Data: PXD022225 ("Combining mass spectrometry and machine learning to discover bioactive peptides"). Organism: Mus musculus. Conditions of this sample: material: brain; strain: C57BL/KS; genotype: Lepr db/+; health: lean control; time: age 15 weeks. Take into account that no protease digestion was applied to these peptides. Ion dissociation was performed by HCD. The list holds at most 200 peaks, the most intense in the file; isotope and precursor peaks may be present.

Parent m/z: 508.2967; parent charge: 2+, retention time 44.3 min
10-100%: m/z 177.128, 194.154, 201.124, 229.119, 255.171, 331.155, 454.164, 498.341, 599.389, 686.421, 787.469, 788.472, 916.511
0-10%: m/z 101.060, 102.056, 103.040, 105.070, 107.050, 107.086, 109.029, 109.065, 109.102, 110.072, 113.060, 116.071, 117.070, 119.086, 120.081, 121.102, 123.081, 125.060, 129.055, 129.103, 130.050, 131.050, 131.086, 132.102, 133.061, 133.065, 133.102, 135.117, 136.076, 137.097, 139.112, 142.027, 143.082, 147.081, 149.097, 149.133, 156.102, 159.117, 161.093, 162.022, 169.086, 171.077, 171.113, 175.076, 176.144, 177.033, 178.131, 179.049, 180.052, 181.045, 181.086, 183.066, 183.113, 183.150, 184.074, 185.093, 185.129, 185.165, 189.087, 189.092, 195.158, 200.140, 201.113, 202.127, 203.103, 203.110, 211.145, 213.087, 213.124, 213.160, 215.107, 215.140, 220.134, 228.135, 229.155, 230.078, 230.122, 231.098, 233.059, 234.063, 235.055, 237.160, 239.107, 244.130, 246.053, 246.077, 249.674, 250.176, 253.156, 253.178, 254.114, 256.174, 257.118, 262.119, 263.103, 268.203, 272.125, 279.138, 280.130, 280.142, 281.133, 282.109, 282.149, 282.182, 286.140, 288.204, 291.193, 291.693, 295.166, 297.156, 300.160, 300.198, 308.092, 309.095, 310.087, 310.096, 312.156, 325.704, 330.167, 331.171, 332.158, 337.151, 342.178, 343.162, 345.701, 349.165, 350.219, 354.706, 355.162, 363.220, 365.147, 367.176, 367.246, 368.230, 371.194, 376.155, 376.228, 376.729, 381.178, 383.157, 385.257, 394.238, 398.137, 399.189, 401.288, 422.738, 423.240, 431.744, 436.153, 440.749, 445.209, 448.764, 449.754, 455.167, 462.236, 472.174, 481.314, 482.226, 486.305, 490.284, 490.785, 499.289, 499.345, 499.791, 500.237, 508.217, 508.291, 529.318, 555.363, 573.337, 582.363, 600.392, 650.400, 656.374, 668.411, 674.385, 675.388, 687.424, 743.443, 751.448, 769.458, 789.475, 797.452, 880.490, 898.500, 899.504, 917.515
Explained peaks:
787.47: y7
201.12: a2
229.12: b2
498.34: y4
788.47: y7 isotope
686.42: y6
916.51: y8
599.39: y5
102.06: immonium E
687.42: y6 isotope
898.50: y8-H2O
499.35: y4 isotope
291.19: y5-H2O^2+
917.52: y8 isotope
330.17: b3
499.29: precursor-H2O^2+
202.13: a2 isotope
249.67: y4^2+
171.08: TS-H2O internal
230.12: b2 isotope
600.39: y5 isotope
312.16: b3-H2O
481.31: y4-NH3
899.50: y8-H2O isotope
161.09: TS-CO internal
769.46: y7-H2O
231.10: ET internal
189.09: TS internal
789.48: y7 2nd isotope
499.79: precursor-H2O^2+ isotope
213.09: ET-H2O internal
399.19: b4-H2O
288.20: y2
183.15: PL-CO internal
300.20: y5^2+
367.25: PLR internal
449.75: y8-H2O^2+
401.29: y3
250.18: y4^2+ isotope
203.10: ET-CO internal
211.15: PL internal
132.10: y1
286.14: STP internal
582.36: y5-NH3
668.41: y6-H2O
291.69: y5-H2O^2+ isotope
500.24: b5-H2O
394.24: y7^2+
508.29: precursor^2+
331.17: b3 isotope
Candidate: VETSTPLRL
Match confidence: very strong
PTMs: none; Molecular formula: C44H78N12O15; Precursor error: +7.8 ppm; Bond coverage: 8 of 8; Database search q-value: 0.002; Protein: ProSAAS (Pcsk1n, Q9QXV0); Taxon: Mus musculus; Precursor neutral mass: 1014.579 Da; Order not fixed by the main ion series: none